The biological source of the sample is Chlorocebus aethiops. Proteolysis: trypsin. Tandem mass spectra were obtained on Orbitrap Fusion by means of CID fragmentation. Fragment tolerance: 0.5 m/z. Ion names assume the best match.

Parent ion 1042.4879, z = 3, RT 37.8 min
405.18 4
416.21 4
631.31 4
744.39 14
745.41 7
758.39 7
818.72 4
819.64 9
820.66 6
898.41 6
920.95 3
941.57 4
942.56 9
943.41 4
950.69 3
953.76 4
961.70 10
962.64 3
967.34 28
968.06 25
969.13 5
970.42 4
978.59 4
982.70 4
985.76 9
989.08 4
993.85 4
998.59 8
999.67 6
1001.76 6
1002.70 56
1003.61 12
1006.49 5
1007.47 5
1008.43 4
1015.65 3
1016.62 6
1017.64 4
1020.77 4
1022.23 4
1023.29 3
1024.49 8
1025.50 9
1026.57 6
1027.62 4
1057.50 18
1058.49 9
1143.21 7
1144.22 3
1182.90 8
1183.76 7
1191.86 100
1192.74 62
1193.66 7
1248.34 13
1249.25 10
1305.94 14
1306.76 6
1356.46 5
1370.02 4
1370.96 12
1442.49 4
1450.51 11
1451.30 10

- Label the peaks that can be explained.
  1191.86 [y23 2+] | 967.34 [y27 3+] | 1057.50 [y10] | 1305.94 [y25 2+] | 744.39 [b6] | 1248.34 [y24 2+] | 1450.51 [y27 2+] | 985.76 [b18 2+] | 1058.49 [y10 isotope] | 1182.90 [y23-H2O 2+ or y23-NH3 2+] | 1143.21 [y22 2+] | 745.41 [b6 isotope] | 758.39 [y7] | 898.41 [b8] | 631.31 [b5] | 416.21 [y4]

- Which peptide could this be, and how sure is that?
  LLC[+57.0215]EDLPGTEDFVGHQGTVPSDNIDSPGR - 99%